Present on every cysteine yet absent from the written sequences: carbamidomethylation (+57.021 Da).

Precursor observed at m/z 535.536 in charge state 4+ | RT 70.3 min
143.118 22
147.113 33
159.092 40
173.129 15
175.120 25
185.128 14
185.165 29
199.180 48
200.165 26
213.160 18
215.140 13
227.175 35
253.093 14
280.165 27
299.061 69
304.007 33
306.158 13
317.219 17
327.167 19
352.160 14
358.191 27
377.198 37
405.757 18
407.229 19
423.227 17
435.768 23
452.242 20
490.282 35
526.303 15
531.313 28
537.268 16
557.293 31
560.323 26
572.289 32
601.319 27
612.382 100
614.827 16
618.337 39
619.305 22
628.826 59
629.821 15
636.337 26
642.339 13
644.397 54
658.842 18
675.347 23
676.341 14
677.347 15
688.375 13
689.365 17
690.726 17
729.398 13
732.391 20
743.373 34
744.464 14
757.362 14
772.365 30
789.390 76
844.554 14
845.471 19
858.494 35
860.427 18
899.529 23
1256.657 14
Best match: DHVYLQLHHLPPAQLAMR [very strong]
Mods: none | Matched intensity: 20% | Bond coverage: 11 of 17 | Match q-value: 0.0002 | Source protein: Succinate dehydrogenase [ubiquinone] flavoprotein subunit, mitochondrial (SDHA, P31039) | Neutral mass: 2138.115 Da | Stretches of unproven order: D1-H2, Y4-H9
Annotated peaks: 175.120 is y1 | 306.158 is y2 | 377.198 is y3 | 490.282 is y4 | 618.337 is y5 | 689.365 is y6 | 253.093 is b2 | 352.160 is b3 | 572.289 is b9^2 | 1256.657 is b10 | 628.826 is b10^2 | 677.347 is b11^2 | 601.319 is y5-NH3

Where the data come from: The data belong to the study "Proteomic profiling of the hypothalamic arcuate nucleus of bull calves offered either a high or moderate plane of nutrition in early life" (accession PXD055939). The material is from Bos taurus. Conditions of this sample: material: hypothalamic arcuate nucleus. The protease here was trypsin. Instrument used: Q Exactive HF. Fragmentation used: HCD.